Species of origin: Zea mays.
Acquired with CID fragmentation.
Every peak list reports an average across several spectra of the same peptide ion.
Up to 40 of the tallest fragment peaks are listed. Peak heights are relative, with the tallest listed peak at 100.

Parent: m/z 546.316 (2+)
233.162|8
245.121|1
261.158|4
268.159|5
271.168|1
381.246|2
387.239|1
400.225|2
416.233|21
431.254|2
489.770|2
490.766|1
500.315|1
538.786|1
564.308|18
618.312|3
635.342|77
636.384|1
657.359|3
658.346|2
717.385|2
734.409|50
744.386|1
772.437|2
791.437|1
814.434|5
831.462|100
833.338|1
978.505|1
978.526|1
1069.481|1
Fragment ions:
a2	233.162
int FP	245.121
b2	261.158
int PVA	268.159
y7++	416.233
int VAFL	431.254
y8++	489.770
y4	564.308
y5-NH3	618.312
y5	635.342
b6-H2O	657.359
y6-NH3	717.385
y6	734.409
y7-NH3	814.434
y7	831.462
y8	978.526
Match: LFPVAFLER
ID confidence: 99%
PTMs: none | Chemical formula: C54H82N12O12 | Explained intensity: 94% | Order not shown by the fragments: F6-R9